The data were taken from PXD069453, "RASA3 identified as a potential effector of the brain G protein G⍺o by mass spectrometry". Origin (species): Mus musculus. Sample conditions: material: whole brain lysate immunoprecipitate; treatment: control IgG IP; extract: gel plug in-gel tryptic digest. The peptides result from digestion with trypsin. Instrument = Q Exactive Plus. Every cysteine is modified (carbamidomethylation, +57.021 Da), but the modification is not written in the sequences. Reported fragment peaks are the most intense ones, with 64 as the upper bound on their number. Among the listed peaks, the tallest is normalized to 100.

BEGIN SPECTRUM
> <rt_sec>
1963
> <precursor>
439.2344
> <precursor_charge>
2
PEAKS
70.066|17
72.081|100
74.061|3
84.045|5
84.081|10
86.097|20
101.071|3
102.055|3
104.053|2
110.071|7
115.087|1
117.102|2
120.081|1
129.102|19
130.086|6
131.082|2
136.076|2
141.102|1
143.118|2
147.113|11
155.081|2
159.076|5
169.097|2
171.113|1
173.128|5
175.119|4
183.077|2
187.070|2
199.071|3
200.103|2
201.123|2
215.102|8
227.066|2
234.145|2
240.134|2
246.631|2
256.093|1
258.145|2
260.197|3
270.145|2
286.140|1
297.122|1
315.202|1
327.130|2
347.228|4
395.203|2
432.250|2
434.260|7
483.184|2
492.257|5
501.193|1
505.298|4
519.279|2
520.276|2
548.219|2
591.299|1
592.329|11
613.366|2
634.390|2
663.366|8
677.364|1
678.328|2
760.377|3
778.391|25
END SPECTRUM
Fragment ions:
m/z 72.081: Imm-V
m/z 84.081: Imm-K-NH3
m/z 86.097: Imm-L/I
m/z 129.102: y1-H2O
m/z 130.086: y1-NH3
m/z 131.082: AS-CO internal
m/z 147.113: y1
m/z 159.076: AS internal
m/z 173.128: SL-CO internal
m/z 187.070: N[Deamidated]A internal
m/z 201.123: SL internal
m/z 215.102: b2
m/z 258.145: a3
m/z 260.197: y2
m/z 286.140: b3
m/z 347.228: y3
m/z 434.260: y4
m/z 505.298: y5
m/z 592.329: y6
m/z 663.366: y7
m/z 760.377: y8-H2O
m/z 778.391: y8
Putative peptide: VN[Deamidated]ASASSLK 99%
Mods: deamidation on N2
Formula: C36H64N10O15
Calculated mass: 876.4553 Da
Precursor mass error: -1.2 ppm
Bonds covered: 8 of 8
Protein's organism: Mus musculus
Residues whose order the peaks leave open: none